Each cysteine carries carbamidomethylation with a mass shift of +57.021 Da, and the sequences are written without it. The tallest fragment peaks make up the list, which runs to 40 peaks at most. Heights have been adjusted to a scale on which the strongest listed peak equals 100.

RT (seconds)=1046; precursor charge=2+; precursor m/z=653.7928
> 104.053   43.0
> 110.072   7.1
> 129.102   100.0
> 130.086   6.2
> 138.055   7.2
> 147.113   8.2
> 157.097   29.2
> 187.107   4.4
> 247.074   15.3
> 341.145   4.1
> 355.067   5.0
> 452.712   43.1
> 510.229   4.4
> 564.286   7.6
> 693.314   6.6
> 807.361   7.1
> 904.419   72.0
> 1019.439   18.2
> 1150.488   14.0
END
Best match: GVMDPNECKEK
Estimated confidence: 99%
Could also be: n/a
Theoretical neutral mass: 1305.5693 Da
Matched intensity: 94%
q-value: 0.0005
From protein: Sushi, von Willebrand factor type A, EGF and pentraxin domain-containing protein 1 (DPMN_082738, A0A9D3Y9T2)
Organism: Dreissena polymorpha
Order taken from the database: G1-V2, C8-E10
Fragment matches: M immonium = 104.053, a2 = 129.102, y1-17 = 130.086, y1 = 147.113, b2 = 157.097, internal MD = 247.074, internal PNE = 341.145, y7^2+ = 452.712, y8^2+ = 510.229, y4 = 564.286, y5 = 693.314, y6 = 807.361, y7 = 904.419, y8 = 1019.439, y9 = 1150.488

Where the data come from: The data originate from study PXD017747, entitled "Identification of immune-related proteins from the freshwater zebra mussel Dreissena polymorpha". Species: Dreissena polymorpha. Cleavage enzyme: trypsin. Spectra from Q Exactive HF.